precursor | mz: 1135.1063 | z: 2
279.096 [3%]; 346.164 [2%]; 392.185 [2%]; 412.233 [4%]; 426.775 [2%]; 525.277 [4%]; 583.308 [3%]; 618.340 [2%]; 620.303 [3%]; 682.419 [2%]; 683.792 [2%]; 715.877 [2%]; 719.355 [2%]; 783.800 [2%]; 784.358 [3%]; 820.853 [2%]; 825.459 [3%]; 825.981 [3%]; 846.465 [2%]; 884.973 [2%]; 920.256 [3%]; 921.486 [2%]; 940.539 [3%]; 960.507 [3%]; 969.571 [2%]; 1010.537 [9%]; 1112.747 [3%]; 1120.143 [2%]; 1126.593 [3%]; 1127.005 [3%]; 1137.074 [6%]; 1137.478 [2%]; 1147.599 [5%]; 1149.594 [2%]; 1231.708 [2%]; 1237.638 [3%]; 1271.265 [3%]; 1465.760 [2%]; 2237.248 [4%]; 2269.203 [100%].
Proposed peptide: LDYLDLYLIHWPQGLQPGK
P(correct): 60%
Close rivals: none found
Observed mass: 2268.198 Da
Interpreted peaks:
1010.537	y9
1147.599	y10 +H
825.459	y14++
392.185	b3 +LDY
620.303	b5 +LD
1126.593	prec-NH3++
2269.203	prec

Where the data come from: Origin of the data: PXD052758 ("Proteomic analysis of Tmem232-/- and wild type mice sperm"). organism=Mus musculus. Conditions of this sample: material: sperm from caudal epididymis; time: 8 weeks old; multiplexed genotypes: Tmem232 knockout and wild type. Digestion was done with trypsin. Instrument | timsTOF Pro. Fragment peaks have been charge-reduced to 1+ wherever their charge could be determined.